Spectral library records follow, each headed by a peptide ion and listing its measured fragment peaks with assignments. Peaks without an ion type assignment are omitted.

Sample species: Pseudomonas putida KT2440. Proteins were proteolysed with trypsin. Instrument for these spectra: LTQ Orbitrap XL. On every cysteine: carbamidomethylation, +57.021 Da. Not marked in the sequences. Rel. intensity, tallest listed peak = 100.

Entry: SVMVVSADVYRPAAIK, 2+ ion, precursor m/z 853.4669
129.102; 5 "y(1)-H2O"
147.112; 5 "y(1)"
159.112; 22 "a(2)"
187.107; 43 "b(2)"
203.121; 4 "VM-CO internal"
231.117; 4 "VM internal"
318.148; 100 "b(3)"
417.215; 65 "b(4)"
499.323; 4 "y(5)"
694.893; 4 "y(13)++"
760.416; 23 "y(14)++"
818.489; 5 "y(7)"
917.550; 9 "y(8)"
1032.584; 20 "y(9)"
1103.630; 17 "y(10)"
1190.653; 98 "y(11)"
1289.723; 68 "y(12)"
1388.791; 11 "y(13)"
Reliability: very strong